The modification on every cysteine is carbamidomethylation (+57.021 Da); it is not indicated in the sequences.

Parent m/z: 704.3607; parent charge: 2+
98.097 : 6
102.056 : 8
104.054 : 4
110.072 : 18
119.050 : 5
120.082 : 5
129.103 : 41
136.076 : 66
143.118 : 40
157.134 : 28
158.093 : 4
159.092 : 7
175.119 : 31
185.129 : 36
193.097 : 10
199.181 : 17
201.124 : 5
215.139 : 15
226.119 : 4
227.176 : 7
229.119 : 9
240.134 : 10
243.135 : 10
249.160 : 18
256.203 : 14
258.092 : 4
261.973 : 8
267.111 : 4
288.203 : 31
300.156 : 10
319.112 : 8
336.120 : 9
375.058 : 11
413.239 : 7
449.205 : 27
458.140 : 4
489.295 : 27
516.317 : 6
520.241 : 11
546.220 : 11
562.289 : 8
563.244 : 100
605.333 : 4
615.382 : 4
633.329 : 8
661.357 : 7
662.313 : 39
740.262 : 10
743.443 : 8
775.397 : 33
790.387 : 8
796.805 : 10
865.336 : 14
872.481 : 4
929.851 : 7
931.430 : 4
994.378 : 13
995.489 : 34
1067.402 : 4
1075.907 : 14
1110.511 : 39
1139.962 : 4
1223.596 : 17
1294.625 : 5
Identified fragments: none made
Proposed peptide: no reliable match

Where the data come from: The specimen is from Homo sapiens. Sample conditions: material: cell lysate GST pull-down; extract: GST affinity purification, tryptic peptides. Digest: trypsin. MS2 spectra: HCD, acquired on Q Exactive.